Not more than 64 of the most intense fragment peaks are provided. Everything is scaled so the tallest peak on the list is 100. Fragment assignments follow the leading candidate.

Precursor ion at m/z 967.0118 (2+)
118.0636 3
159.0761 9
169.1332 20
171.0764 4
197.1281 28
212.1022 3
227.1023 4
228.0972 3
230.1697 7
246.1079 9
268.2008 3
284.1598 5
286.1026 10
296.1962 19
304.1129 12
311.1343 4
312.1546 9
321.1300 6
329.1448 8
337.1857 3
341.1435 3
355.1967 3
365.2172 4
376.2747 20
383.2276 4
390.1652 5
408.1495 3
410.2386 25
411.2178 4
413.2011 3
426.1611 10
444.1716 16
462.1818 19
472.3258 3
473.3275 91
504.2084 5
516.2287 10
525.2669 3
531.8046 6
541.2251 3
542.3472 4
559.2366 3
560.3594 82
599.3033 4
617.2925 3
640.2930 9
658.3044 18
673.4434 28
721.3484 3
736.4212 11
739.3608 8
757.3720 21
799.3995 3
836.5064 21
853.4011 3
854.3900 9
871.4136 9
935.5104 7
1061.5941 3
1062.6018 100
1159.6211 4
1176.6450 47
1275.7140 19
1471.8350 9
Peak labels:
- 376.2747: y1
- 473.3275: y2
- 560.3594: y3
- 673.4434: y4
- 836.5064: y5
- 1062.6018: y7
- 1176.6450: y8
- 1275.7140: y9
- 1471.8350: y11
- 736.4212: y11^2+
- 159.0761: b2
- 246.1079: b3
- 462.1818: b5
- 559.2366: b6
- 658.3044: b7
- 757.3720: b8
- 871.4136: b9
- 542.3472: y3-18
- 1159.6211: y8-17
- 228.0972: b3-18
- 329.1448: b4-18
- 444.1716: b5-18
- 541.2251: b6-18
- 640.2930: b7-18
- 739.3608: b8-18
- 853.4011: b9-18
- 854.3900: b9-17
- 169.1332: int PV-28
- 197.1281: int PV
- 212.1022: int NP
- 227.1023: int PE
- 286.1026: int STD-18
- 296.1962: int PVV
- 304.1129: int STD
- 312.1546: int DPV
- 341.1435: int NPE
- 390.1652: int PEY
- 410.2386: int PVVN
- 413.2011: int TDPV
- 504.2084: int NPEY
- 230.1697: intact tag
Candidates:
1. SASTDPVVNPEYISPK[TMT6plex] (confident)
Calculated mass: 1932.0043 Da
Precursor mass error: +2.4 ppm
Taxon: Oceanidesulfovibrio marinus
Observed mass: 1932.009 Da

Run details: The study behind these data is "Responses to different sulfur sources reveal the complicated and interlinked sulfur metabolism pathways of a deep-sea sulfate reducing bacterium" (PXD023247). The sample was sourced from Oceanidesulfovibrio marinus. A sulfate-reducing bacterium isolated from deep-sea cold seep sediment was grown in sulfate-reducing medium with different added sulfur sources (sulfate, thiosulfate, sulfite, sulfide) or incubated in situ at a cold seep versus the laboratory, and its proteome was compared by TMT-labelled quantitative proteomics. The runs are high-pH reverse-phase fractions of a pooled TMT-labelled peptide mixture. Conditions of this sample: run type: fraction series; strain: CS1; material: cells. Proteolytic enzyme: trypsin. Instrument used: Q Exactive Plus. Fragmentation used: HCD.